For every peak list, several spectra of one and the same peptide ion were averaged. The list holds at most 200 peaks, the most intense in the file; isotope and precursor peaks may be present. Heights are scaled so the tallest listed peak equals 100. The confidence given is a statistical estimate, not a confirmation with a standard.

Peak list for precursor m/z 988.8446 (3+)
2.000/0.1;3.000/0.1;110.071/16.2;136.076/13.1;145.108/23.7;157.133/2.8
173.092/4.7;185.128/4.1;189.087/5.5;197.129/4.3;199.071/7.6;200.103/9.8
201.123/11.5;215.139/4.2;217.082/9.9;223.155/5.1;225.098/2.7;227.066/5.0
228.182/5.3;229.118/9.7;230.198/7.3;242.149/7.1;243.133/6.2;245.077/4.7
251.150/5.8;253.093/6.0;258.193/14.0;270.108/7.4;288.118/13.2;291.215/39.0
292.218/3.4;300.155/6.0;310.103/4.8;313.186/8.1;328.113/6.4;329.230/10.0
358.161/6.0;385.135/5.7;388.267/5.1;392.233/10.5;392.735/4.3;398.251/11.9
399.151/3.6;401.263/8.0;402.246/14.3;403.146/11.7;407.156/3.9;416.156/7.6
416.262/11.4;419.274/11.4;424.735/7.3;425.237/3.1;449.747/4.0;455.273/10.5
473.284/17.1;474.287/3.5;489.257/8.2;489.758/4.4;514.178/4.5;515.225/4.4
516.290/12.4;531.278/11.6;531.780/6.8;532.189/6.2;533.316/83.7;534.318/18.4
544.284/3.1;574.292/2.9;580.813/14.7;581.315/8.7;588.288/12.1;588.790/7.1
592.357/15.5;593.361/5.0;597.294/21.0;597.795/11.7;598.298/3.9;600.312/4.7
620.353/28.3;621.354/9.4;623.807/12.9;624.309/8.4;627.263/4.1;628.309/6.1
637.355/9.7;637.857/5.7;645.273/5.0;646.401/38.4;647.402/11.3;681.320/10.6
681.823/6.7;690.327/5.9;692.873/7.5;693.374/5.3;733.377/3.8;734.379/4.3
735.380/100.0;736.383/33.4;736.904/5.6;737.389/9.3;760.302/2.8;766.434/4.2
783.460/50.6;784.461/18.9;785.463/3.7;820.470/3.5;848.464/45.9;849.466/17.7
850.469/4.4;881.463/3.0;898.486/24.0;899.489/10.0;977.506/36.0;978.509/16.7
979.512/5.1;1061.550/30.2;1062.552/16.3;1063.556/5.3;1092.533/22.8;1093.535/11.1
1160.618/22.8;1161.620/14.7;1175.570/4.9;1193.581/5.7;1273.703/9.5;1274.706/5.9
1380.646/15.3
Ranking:
1. (+144.10)-LASGFDLEDTADLAQIVYDHINQK(+144.10)	0.99
Elemental formula: C126[13C]6H206N32[15N]2O43
Monoisotopic mass: 2963.5120 Da
Order not shown by the fragments: A11-L13, A14-Q15
Peak identities: [(110.071, "immonium H"), (136.076, "immonium Y"), (145.108, "cleaved tag"), (157.133, "internal-LA-CO"), (173.092, "internal-TA"), (185.128, "internal-LA"), (189.087, "internal-DT-CO"), (199.071, "internal-DT-H2O"), (200.103, "internal-AQ"), (201.123, "internal-DL-CO"), (215.139, "internal-LE-CO"), (217.082, "internal-DT"), (223.155, "internal-HI-CO"), (225.098, "internal-DH-CO"), (227.066, "internal-ED-H2O"), (229.118, "internal-DL"), (230.198, "a1"), (242.149, "internal-QI"), (243.133, "internal-LE"), (245.077, "internal-ED"), (251.150, "internal-HI"), (253.093, "internal-DH"), (258.193, "b1"), (270.108, "internal-DTA-H2O"), (288.118, "internal-DTA"), (291.215, "y1"), (292.218, "y1 isotope"), (300.155, "internal-ADL"), (313.186, "internal-LAQ"), (329.230, "b2"), (358.161, "internal-DLE"), (388.267, "a3"), (392.233, "y5++"), (392.735, "y5++ isotope"), (398.251, "b3-H2O"), (401.263, "y2-H2O"), (402.246, "y2-NH3"), (403.146, "internal-DTAD"), (407.156, "internal-SGFD"), (416.156, "internal-YDH"), (416.262, "b3"), (419.274, "y2"), (449.747, "y6++"), (455.273, "b4-H2O"), (473.284, "b4"), (474.287, "b4 isotope"), (515.225, "internal-VYDH"), (516.290, "y3-NH3"), (531.278, "y7++"), (531.780, "y7++ isotope"), (533.316, "y3"), (534.318, "y3 isotope"), (580.813, "y8++"), (581.315, "y8++ isotope"), (592.357, "a5"), (593.361, "a5 isotope"), (620.353, "b5"), (621.354, "b5 isotope"), (637.355, "y9++"), (637.857, "y9++ isotope"), (646.401, "y4"), (647.402, "y4 isotope"), (692.873, "y10-NH3++"), (693.374, "y10-NH3++ isotope"), (735.380, "b6"), (736.383, "b6 isotope"), (736.904, "y11++"), (737.389, "b6 2nd isotope"), (766.434, "y5-NH3"), (783.460, "y5"), (784.461, "y5 isotope"), (785.463, "y5 2nd isotope"), (820.470, "a7"), (848.464, "b7"), (849.466, "b7 isotope"), (850.469, "b7 2nd isotope"), (881.463, "y6-NH3"), (898.486, "y6"), (899.489, "y6 isotope"), (977.506, "b8"), (978.509, "b8 isotope"), (979.512, "b8 2nd isotope"), (1061.550, "y7"), (1062.552, "y7 isotope"), (1063.556, "y7 2nd isotope"), (1092.533, "b9"), (1093.535, "b9 isotope"), (1160.618, "y8"), (1161.620, "y8 isotope"), (1175.570, "b10-H2O"), (1193.581, "b10"), (1273.703, "y9"), (1274.706, "y9 isotope")]

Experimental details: Source species: Plasmodium falciparum. For these spectra the fragmentation method was HCD.